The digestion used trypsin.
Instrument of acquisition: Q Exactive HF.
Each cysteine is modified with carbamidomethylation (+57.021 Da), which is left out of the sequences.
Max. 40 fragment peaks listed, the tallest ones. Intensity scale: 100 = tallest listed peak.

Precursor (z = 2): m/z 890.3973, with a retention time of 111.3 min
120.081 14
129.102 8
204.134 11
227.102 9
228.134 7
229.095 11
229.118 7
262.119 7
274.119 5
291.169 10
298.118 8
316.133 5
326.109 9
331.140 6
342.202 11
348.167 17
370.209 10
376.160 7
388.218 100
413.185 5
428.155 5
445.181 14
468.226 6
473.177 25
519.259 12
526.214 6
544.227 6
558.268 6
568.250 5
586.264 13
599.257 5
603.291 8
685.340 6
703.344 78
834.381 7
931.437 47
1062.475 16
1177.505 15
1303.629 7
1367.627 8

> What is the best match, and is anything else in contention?
GGGGFNLDMPMPSMPSGK, 99%

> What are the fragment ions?
120.081 -> immonium F, 129.102 -> y1-H2O, 204.134 -> y2, 228.134 -> internal NL, 229.095 -> b4, 229.118 -> internal LD, 262.119 -> internal FN, 291.169 -> y3, 316.133 -> internal MPS, 348.167 -> a5, 370.209 -> y4-H2O, 376.160 -> b5, 388.218 -> y4, 413.185 -> internal PMPS, 473.177 -> b6-NH3, 519.259 -> y5, 544.227 -> internal PMPSM, 586.264 -> b7-NH3, 603.291 -> b7, 685.340 -> y7-H2O, 703.344 -> y7, 834.381 -> y8, 931.437 -> y9, 1062.475 -> y10, 1177.505 -> y11

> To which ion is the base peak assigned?
Ion: y4. m/z: 388.218. Corresponds to the last 4 residues (PSGK), charge 1+.